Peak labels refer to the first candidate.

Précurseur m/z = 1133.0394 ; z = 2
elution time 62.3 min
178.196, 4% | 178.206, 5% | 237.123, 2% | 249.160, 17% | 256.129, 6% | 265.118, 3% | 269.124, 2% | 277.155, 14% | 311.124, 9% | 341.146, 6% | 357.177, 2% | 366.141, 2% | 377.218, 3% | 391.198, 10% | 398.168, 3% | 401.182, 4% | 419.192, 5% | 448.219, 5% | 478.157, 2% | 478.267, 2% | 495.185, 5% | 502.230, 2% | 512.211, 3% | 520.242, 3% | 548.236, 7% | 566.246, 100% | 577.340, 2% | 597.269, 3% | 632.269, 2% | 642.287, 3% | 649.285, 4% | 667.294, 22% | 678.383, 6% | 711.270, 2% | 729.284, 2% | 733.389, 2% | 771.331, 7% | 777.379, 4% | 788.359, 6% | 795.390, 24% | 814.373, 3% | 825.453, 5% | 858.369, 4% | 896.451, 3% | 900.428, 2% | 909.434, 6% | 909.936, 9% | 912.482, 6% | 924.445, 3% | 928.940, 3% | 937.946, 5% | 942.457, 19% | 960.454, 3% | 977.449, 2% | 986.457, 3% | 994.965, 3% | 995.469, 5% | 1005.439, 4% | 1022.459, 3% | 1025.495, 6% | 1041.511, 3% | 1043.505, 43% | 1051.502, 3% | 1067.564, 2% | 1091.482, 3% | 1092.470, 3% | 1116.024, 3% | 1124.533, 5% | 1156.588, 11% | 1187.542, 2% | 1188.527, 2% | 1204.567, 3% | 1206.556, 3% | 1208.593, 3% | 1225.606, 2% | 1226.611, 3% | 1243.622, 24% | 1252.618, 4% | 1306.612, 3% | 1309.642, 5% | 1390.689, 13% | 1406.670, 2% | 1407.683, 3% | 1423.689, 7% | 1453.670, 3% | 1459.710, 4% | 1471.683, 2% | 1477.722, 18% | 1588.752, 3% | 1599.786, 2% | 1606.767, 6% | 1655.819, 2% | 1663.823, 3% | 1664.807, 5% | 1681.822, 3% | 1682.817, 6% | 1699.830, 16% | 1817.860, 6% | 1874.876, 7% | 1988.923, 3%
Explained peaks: 311.12 y2 +YE | 566.25 y5 +PGT | 667.29 y6 +T | 795.39 y7 +K | 942.46 y8 +F | 1043.51 y9 +T | 1156.59 y10 +I | 1243.62 y11 +S | 1390.69 y12 +F | 1477.72 y13 +S | 1606.77 y14 +E | 1817.86 y16 +PN | 909.43 y16(2+) | 1874.88 y17 +G | 937.95 y17(2+) | 1988.92 y18 +N | 994.97 y18(2+) | 1051.50 y19(2+) +L | 277.16 b2 +YL | 391.20 b3 +N | 448.22 b4 +G | 788.36 b7 +PNE | 1022.46 b9 +SF | 1699.83 b15 | 548.24 y5-H2O | 649.29 y6-H2O | 777.38 y7-H2O | 924.45 y8-H2O | 1025.50 y9-H2O | 1225.61 y11-H2O | 1459.71 y13-H2O | 1588.75 y14-H2O | 900.43 y16-H2O(2+) | 928.94 y17-H2O(2+) | 986.46 y18-NH3(2+) | 642.29 b6-NH3 | 771.33 b7-NH3 | 858.37 b8-NH3 | 1005.44 b9-NH3 | 1091.48 b10-H2O | 1092.47 b10-NH3 | 1204.57 b11-H2O | 1453.67 b13-NH3 | 1681.82 b15-H2O | 1682.82 b15-NH3 | 249.16 a2 | 1124.53 precursor-NH3(2+) | 237.12 int(TY-CO) | 256.13 int(TPG) | 265.12 int(TY) | 269.12 int(NGP) | 341.15 int(PNE) | 357.18 int(TPGT) | 377.22 int(TFK) | 398.17 int(GPNE) | 419.19 int(PGTY) | 478.27 int(TFKT) | 909.94 y16(2+) 13C | 995.47 y18(2+) 13C | 1226.61 y11-H2O 13C
Top candidate: YLNGPNESFSITFKTPGTYE (0.99)
Molecular formula: C104H149N23O34 | Theoretical neutral mass: 2264.0637 Da | Share of listed intensity explained: 80% | Taxon: Physcomitrium patens | Precursor neutral mass: 2264.064 Da | Stretches of unproven order: P5-N6, P16-T18, Y19-E20

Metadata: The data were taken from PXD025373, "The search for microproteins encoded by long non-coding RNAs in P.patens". Derived from Physcomitrium patens. Conditions of this sample: material: gametophore; extract: endogenous peptides. Protease treatment was omitted before the peptides were measured. The spectra come from Q Exactive HF, and fragmentation was by HCD.